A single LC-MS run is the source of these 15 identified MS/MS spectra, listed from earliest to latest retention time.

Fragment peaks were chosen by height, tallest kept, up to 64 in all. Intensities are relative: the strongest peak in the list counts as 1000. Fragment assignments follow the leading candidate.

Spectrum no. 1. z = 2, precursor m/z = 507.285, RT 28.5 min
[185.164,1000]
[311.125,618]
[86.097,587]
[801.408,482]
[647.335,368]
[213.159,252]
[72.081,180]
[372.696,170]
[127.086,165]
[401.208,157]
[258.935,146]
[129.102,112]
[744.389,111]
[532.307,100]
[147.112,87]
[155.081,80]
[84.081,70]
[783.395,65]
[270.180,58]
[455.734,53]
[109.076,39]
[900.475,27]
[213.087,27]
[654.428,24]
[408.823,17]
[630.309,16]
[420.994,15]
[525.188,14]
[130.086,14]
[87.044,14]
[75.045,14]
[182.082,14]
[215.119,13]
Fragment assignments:
y1 147.112
y5 532.307
y6 647.335
y7 744.389
y7++ 372.696
y8 801.408
y8++ 401.208
y9 900.475
b2 213.159
b3 270.180
y1-H2O 129.102
y1-NH3 130.086
y6-NH3 630.309
y8-H2O 783.395
a2 185.164
GP-CO internal 127.086
GP internal 155.081
PN[Deamidated] internal 213.087
Imm-V 72.081
Imm-K-NH3 84.081
Imm-L/I 86.097
Proposed peptide: LVGPN[Deamidated]GNTLK
Certainty: 98%
Could also be: none found
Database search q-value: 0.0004; Species: Saccharomyces cerevisiae

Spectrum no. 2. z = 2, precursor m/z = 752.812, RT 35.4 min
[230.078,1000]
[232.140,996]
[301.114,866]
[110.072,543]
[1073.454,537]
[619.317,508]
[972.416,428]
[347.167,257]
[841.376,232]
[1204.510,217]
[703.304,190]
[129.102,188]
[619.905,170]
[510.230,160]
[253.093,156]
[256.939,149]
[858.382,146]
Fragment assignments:
y2 232.140
y3 347.167
y4 510.230
y8 972.416
y9 1073.454
y10 1204.510
b2 230.078
b3 301.114
Proposed peptide: DNAMTNYNAYN[Deamidated]GR
Certainty: 99%
Could also be: none found
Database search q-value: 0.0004; Species: Saccharomyces cerevisiae

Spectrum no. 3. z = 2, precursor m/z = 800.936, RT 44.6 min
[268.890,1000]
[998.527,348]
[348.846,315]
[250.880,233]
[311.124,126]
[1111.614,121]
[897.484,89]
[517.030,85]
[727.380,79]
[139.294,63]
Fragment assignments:
y6 727.380
y8 897.484
y9 998.527
y10 1111.614
Proposed peptide: LNNFITAVHINTSR at M+1
Certainty: 90%
Could also be: none found
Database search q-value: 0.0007; Species: Saccharomyces cerevisiae

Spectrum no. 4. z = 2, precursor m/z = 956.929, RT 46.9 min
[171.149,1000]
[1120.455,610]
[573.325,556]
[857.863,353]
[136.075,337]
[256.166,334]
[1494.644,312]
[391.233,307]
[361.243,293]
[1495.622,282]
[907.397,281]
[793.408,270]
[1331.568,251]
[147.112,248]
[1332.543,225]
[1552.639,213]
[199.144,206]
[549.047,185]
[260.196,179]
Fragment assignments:
y1 147.112
y2 260.196
y3 361.243
y5 573.325
y7 793.408
y12 1331.568
y13 1494.644
y15++ 857.863
y16++ 907.397
b2 199.144
b3 256.166
b10 1120.455
a2 171.149
Imm-Y 136.075
Proposed peptide: VVGYYNSAEDGYPDTLK plus a sodium ion in place of a proton (+21.982 Da), site not determined
Certainty: 90%
Could also be: none found
Species: Saccharomyces cerevisiae

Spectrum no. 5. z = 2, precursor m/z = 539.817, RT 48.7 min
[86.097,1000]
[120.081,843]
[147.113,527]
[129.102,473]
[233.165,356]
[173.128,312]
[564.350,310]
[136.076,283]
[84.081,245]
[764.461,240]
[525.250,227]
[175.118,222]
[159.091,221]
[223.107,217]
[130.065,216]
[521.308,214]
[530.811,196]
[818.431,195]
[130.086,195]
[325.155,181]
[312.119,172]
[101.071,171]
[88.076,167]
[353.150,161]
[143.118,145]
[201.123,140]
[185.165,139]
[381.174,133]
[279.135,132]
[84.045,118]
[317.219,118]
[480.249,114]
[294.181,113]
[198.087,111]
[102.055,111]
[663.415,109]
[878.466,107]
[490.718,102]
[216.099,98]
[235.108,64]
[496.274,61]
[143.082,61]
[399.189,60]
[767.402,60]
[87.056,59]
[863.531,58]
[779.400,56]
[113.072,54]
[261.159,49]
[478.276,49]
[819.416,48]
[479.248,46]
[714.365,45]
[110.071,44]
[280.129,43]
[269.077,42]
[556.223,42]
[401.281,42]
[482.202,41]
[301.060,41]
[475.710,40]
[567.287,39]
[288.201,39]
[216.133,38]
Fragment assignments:
y1 175.118
y2 288.201
y3 401.281
y4 564.350
y5 663.415
y6 764.461
y7 863.531
b2 216.099
b2-H2O 198.087
b4-NH3 399.189
a1 101.071
precursor-H2O++ 530.811
Imm-Q-NH3 84.045
Imm-L/I 86.097
Imm-Y 136.076
Proposed peptide: QSVTVYLLR
Certainty: 99%
Could also be: none found
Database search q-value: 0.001; Species: Saccharomyces cerevisiae; Specificity: one end was not made by the enzyme

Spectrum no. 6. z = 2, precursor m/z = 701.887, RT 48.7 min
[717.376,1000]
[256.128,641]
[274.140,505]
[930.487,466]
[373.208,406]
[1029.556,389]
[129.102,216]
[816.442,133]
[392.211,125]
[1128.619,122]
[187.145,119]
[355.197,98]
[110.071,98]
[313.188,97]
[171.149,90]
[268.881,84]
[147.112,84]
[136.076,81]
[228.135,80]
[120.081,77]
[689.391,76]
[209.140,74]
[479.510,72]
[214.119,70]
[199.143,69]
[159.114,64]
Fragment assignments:
y1 147.112
y4 392.211
y7 717.376
y8 816.442
y9 930.487
y10 1029.556
y11 1128.619
b3 274.140
b4 373.208
y1-H2O 129.102
b3-H2O 256.128
b4-H2O 355.197
VV-CO internal 171.149
VV internal 199.143
VN internal 214.119
VVN internal 313.188
Proposed peptide: SSVVVNVPDITGSK at M+1
Certainty: 99%
Could also be: none found
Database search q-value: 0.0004; Species: Saccharomyces cerevisiae

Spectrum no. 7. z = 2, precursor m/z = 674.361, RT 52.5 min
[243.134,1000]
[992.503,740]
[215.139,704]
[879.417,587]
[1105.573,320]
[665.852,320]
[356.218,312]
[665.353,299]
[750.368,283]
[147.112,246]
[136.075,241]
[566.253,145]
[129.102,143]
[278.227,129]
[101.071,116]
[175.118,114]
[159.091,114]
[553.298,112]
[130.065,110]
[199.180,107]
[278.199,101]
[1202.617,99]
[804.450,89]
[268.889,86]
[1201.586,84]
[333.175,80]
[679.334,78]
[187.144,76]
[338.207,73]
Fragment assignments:
y1 147.112
y5 566.253
y6 679.334
y7 750.368
y8 879.417
y9 992.503
y10 1105.573
y10++ 553.298
b2 243.134
b3 356.218
b11 1201.586
y1-H2O 129.102
b3-H2O 338.207
a2 215.139
precursor-H2O++ 665.353
precursor-NH3++ 665.852
Proposed peptide: ELIIEALPNGEK with a sodium ion in place of a proton (+21.982 Da) (unlocalised)
Certainty: 90%
Could also be: none found
Species: Saccharomyces cerevisiae

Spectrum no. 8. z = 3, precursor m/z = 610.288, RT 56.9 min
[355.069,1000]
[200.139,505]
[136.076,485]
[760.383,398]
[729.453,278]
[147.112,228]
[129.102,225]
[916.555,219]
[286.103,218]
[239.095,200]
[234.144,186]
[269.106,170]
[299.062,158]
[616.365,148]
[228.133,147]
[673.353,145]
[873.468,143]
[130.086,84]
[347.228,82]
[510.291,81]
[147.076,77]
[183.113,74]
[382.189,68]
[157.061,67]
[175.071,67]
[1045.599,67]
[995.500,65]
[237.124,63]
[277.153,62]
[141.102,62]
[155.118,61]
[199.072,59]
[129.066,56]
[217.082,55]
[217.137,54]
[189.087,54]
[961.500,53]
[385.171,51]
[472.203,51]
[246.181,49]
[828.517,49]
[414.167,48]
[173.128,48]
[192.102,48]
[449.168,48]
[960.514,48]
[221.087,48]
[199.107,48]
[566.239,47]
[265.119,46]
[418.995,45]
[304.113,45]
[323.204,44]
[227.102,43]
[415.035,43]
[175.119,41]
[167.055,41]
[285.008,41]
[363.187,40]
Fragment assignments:
y1 147.112
y2 234.144
y3 347.228
y4 510.291
y5 673.353
y6 760.383
y7 873.468
b2 265.119
b5 566.239
y1-H2O 129.102
y1-NH3 130.086
b4-H2O 449.168
a2 237.124
TDS-H2O internal 286.103
TDS internal 304.113
SYY internal 414.167
Imm-Y 136.076
Proposed peptide: YTDSVSESSLSYYLSK
Certainty: 99%
Could also be: none found
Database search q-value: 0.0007; Species: Saccharomyces cerevisiae; Specificity: one end was not made by the enzyme

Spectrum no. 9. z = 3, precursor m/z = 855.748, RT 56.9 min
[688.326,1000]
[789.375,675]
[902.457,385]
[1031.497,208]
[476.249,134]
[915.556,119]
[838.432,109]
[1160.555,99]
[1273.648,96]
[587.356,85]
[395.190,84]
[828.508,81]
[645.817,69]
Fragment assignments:
y4 476.249
y6 688.326
y7 789.375
y7++ 395.190
y8 902.457
y9 1031.497
y10 1160.555
b5 587.356
b7 828.508
b11 1273.648
Proposed peptide: KTMILQIDNESMEELTPDEATR at M+1
Certainty: 90%
Could also be: none found
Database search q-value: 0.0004; Species: Saccharomyces cerevisiae

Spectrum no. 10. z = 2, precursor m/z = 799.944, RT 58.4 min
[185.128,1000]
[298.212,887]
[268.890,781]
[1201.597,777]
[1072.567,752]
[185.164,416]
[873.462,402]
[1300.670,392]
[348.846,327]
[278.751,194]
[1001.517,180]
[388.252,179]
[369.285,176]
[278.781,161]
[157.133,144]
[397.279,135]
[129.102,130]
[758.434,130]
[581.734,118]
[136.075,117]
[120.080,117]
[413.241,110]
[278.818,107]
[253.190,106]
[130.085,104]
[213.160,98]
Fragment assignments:
y3 388.252
y6 758.434
y7 873.462
y8 1001.517
y9 1072.567
y10 1201.597
y11 1300.670
b2 185.128
b3 298.212
b4 397.279
y1-H2O 129.102
y1-NH3 130.085
a2 157.133
a4 369.285
LV-CO internal 185.164
LV internal 213.160
Proposed peptide: LALVEAQDELQQLK at M+1
Certainty: 99%
Could also be: none found
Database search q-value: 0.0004; Species: Saccharomyces cerevisiae

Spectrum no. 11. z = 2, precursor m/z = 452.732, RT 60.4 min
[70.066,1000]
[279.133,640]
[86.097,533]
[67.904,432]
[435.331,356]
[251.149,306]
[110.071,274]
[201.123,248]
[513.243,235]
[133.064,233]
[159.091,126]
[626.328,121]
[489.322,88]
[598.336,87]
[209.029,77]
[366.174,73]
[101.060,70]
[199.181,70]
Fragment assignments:
y2 279.133
b2 251.149
b3 366.174
b4 513.243
b5 626.328
a5 598.336
Imm-P 70.066
Imm-L/I 86.097
Imm-H 110.071
Proposed peptide: HLDFLPY
Certainty: 95%
Could also be: none found
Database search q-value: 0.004; Species: Saccharomyces cerevisiae; Specificity: one end was not made by the enzyme

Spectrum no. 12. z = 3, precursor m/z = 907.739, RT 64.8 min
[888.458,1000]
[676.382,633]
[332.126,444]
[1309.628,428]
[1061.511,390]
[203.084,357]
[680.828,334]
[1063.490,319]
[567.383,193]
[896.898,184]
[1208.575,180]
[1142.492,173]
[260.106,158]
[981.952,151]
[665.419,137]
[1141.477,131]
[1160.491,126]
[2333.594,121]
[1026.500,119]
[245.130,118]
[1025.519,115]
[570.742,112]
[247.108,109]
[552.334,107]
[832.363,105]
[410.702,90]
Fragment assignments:
y6 676.382
y8 888.458
y9 1025.519
y12++ 680.828
y16++ 896.898
y18++ 981.952
y19++ 1063.490
b2 203.084
b3 332.126
b21-NH3++ 1141.477
Proposed peptide: AMEYTYGLESTN[Deamidated]GFMHPDGPVTFR
Certainty: 85%
Could also be: none found
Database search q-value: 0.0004; Species: Saccharomyces cerevisiae

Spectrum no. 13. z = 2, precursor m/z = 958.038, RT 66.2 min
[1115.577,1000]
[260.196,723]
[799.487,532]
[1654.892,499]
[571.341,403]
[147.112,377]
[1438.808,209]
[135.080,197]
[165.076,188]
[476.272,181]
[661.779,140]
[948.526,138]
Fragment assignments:
y1 147.112
y2 260.196
y4 476.272
y7 799.487
b9 1115.577
b12 1438.808
b14 1654.892
y5-H2O 571.341
precursor-H2O++ 948.526
Proposed peptide: VRFELNLQDPIITDLK at M+1
Certainty: 90%
Could also be: none found
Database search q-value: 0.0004; Species: Saccharomyces cerevisiae

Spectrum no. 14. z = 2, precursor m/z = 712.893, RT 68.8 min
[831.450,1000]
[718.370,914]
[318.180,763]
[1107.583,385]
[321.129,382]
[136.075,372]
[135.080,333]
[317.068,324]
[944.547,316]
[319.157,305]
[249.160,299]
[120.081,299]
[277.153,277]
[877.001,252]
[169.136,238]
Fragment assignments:
y3 319.157
y7 718.370
y8 831.450
y9 944.547
y10 1107.583
b3 318.180
IY-CO internal 249.160
IY internal 277.153
Imm-F 120.081
Imm-Y 136.075
Proposed peptide: FGIYILTQGIN[Deamidated]GK
Certainty: 90%
Could also be: none found
Species: Saccharomyces cerevisiae

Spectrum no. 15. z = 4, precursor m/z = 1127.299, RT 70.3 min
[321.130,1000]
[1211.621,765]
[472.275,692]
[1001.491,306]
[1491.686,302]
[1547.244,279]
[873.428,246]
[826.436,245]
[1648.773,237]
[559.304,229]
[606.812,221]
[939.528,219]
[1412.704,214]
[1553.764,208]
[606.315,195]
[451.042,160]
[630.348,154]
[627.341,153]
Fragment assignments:
y4 472.275
y5 559.304
y6 630.348
y8 873.428
y9 1001.491
y11 1211.621
y11++ 606.315
y13 1412.704
b5 627.341
b7 826.436
b8 939.528
b27++ 1547.244
y11++ isotope 606.812
Proposed peptide: LREDLAQLSMQEGEDDEIEVIEHSNVISNPLQDQASPVEK at M+1
Certainty: 85%
Could also be: none found
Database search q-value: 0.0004; Species: Saccharomyces cerevisiae

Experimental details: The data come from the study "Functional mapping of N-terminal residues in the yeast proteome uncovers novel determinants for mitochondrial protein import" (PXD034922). The material is from Saccharomyces cerevisiae. Sample details: strain: BY4741; material: cells; genotype: NAT3-protein A tagged; treatment: bait Nat3p (NatB); extract: IgG affinity purification of translating ribosomes (sel-TRAP). Cleaved with trypsin. Mass spectrometer Q Exactive, fragmentation HCD.